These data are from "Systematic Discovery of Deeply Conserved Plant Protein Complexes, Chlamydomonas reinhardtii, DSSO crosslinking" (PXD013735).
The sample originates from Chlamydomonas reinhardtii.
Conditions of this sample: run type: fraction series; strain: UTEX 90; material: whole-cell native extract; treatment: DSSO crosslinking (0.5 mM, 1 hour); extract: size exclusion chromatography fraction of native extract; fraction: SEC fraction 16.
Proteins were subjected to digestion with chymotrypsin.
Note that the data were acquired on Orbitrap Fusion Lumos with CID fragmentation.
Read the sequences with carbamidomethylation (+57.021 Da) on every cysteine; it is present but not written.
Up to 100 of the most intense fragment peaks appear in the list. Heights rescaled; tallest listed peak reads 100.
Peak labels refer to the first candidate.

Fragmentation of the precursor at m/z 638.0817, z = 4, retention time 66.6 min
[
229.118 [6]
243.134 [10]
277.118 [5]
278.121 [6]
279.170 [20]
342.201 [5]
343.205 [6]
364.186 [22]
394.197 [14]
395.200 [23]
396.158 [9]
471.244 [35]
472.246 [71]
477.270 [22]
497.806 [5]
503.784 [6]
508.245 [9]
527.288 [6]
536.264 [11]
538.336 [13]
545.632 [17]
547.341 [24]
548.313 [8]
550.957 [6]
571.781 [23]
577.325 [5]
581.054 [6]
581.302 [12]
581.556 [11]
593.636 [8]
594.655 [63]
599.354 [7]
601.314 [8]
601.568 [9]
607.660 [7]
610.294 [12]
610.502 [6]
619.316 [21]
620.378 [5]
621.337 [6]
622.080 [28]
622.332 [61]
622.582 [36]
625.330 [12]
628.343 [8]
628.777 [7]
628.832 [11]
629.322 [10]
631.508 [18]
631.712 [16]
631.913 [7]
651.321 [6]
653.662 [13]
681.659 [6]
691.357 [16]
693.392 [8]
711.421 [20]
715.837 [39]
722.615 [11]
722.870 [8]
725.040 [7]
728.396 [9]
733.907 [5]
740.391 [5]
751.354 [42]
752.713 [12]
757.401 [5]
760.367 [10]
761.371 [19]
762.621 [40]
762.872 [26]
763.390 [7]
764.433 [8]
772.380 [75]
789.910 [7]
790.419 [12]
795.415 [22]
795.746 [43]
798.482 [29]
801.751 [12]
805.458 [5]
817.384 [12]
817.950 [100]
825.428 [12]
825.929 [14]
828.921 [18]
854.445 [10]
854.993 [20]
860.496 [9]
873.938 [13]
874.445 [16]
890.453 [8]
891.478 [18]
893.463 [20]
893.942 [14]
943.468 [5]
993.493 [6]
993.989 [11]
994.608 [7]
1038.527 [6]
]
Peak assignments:
693.392,y6
764.433,y7 +A
893.463,y8 +E
503.784,y9++ +I
581.054,y21++++
229.118,b2 +VE
651.321,b12++
715.837,b13++ +E
772.380,b14++ +L
828.921,b15++ +I
993.493,b18++ +EAE
752.713,b21+++ +KAA
795.415,b22+++ +K
622.080,prec-CH4SO++++
581.302,y21++++ isotope
581.556,y21++++ 2nd isotope
622.332,prec-CH4SO++++ isotope
622.582,prec-CH4SO++++ 2nd isotope
795.746,b22+++ isotope
993.989,b18++ isotope
ID: VEAM(ox)RREAAAAEELIEAEKAAKF, probability 90%
Molecular formula: C109H181N31O37S
Bond coverage: 10 of 22
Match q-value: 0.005
Protein: Uncharacterized protein (CHLRE_06g278255v5, A0A2K3DPC8)
Organism: Chlamydomonas reinhardtii
Measured neutral mass: 2548.298 Da